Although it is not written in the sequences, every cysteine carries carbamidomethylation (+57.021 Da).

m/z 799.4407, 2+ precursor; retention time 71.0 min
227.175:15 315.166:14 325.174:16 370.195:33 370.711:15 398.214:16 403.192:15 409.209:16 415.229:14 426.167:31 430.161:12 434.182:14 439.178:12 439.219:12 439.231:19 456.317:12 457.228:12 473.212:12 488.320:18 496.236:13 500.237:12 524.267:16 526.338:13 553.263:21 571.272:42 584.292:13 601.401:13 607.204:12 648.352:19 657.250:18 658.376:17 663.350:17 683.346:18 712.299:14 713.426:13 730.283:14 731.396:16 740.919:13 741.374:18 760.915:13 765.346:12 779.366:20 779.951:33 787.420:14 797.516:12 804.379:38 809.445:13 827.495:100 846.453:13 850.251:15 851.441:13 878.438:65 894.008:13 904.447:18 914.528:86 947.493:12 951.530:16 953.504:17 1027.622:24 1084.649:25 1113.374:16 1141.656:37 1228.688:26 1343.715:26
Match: (ac)-VLDSGGLSPELSILR (prob. 90%)
Modifications: acetylation on the N-terminus
Elemental formula: C70H120N18O24
Calculated monoisotopic mass: 1596.8723 Da
Mass error: -3.4 ppm
Share of listed intensity explained: 41%
Bonds covered: 9 of 14
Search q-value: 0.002
Neutral mass: 1596.867 Da
Order not shown by the fragments: V1-L2, P9-E10, S12-R15
Peak identities: {"488.32": "y4", "601.40": "y5", "827.50": "y7", "914.53": "y8", "1027.62": "y9", "1084.65": "y10", "1141.66": "y11", "1228.69": "y12", "1343.72": "y13", "370.20": "b3", "457.23": "b4", "571.27": "b6", "713.43": "y6-NH3", "663.35": "y13-H2O 2+", "439.22": "b4-H2O", "496.24": "b5-H2O", "553.26": "b6-H2O", "227.18": "a2", "315.17": "int. SGGL"}

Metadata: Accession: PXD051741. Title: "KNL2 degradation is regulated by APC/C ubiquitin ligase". The sample was sourced from Arabidopsis thaliana. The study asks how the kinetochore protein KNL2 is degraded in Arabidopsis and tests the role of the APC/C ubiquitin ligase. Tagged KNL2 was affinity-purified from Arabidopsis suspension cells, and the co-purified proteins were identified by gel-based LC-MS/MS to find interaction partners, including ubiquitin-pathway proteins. Sample details: extract: IgG bead affinity purification, in-gel tryptic digest. Protease for the digest: trypsin. The experiment used maXis as its mass spectrometer.